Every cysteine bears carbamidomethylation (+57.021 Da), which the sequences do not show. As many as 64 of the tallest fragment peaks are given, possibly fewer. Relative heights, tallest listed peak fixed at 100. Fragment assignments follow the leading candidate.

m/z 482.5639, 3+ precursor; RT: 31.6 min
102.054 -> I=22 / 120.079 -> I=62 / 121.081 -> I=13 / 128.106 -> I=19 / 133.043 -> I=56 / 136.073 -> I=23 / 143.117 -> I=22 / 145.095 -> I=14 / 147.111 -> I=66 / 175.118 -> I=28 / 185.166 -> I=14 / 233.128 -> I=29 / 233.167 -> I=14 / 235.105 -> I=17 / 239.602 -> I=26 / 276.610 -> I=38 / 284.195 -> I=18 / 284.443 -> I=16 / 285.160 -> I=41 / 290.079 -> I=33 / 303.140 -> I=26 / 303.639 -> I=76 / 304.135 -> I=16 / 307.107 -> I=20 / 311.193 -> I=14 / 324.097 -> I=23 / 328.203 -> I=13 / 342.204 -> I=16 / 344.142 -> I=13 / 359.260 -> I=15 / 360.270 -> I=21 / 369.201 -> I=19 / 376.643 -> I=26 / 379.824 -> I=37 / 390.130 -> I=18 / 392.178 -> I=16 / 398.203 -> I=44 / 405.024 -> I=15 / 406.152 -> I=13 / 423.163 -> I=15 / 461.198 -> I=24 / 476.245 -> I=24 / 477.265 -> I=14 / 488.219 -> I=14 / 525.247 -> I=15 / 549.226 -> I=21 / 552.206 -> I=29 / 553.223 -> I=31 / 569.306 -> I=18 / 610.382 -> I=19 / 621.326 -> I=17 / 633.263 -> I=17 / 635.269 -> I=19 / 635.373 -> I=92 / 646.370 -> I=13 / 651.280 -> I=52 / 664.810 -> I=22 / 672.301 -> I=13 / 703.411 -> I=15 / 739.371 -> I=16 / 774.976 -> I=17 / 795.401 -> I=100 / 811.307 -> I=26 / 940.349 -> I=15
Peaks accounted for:
- 147.11: y1 +K
- 359.26: y3 +LV
- 635.37: y5 +EF
- 795.40: y6 +C
- 398.20: y6++
- 423.16: b3 +VYC
- 552.21: b4 +E
- 651.28: b5 +V
- 811.31: b6 +C
- 940.35: b7 +E
- 664.81: y10-H2O++
- 633.26: b5-H2O
- 102.05: immonium E
- 120.08: immonium F
- 133.04: immonium C(cam)
- 136.07: immonium Y
Candidate: VYCEVCEFLVK
ID confidence: 98%
Mods: only the fixed ones
Mass error: -2.2 ppm
Matched intensity: 39%
Backbone bonds with an ion: 7 of 10
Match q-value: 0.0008
Taxon: Homo sapiens
Precursor neutral mass: 1444.670 Da
Termini: one end was not made by the enzyme

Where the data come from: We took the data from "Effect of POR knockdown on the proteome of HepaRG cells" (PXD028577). Taxonomy: Homo sapiens. Sample details: strain: HepaRG; material: differentiated HepaRG cells. Peptides were produced with trypsin as the protease. Data were collected on 6550 iFunnel Q-TOF LC/MS.